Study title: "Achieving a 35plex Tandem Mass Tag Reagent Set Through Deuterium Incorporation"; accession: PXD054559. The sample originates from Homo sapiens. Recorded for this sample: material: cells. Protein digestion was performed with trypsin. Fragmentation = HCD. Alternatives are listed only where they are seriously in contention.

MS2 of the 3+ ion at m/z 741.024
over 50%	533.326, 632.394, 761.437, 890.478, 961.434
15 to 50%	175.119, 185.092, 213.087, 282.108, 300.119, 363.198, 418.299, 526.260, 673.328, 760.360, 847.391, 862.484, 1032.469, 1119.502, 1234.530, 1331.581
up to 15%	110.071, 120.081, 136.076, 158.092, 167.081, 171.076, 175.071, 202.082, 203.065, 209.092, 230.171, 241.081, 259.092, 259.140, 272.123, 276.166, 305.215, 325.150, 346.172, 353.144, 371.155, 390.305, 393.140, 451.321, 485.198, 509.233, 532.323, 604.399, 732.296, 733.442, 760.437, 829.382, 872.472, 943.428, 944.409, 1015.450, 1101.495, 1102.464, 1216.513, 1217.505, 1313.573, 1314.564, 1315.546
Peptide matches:
  [+304.2071]-LDVEEPDSANSSFYSTR	99%
Calculated mass: 2220.0507 Da
Bond coverage: 16 of 16
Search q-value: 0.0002
Protein: Nuclear mitotic apparatus protein 1 (NUMA1, Q14980)
Measured neutral mass: 2220.050 Da
Order not fixed by the main ion series: none
Labelled peaks: 533.326 (b2); 761.437 (b4); 890.478 (b5); 632.394 (b3); 961.434 (y8); 213.087 (int PD); 847.391 (y7); 1119.502 (y10); 760.360 (y6); 175.119 (y1); 1331.581 (y12); 282.108 (int PDS-H2O); 1234.530 (y11); 300.119 (int PDS); 673.328 (y5); 1032.469 (y9); 418.299 (b1); 526.260 (y4); 363.198 (y3); 862.484 (a5); 185.092 (int PD-CO); 733.442 (a4); 944.409 (y8-NH3); 305.215 (intact tag); 120.081 (imm(F)); 136.076 (imm(Y)); 241.081 (int EE-H2O); 604.399 (a3); 1217.505 (y11-NH3); 1314.564 (y12-NH3); 276.166 (y2); 259.092 (int EE); 485.198 (int SSFY); 390.305 (a1); 202.082 (int NS); 158.092 (y1-NH3); 943.428 (y8-H2O); 1015.450 (y9-NH3); 371.155 (int PDSA); 872.472 (b5-H2O); 175.071 (int SS); 1313.573 (y12-H2O); 829.382 (y7-H2O); 346.172 (y3-NH3); 1216.513 (y11-H2O); 259.140 (y2-NH3); 1101.495 (y10-H2O); 203.065 (int DS); 509.233 (y4-NH3)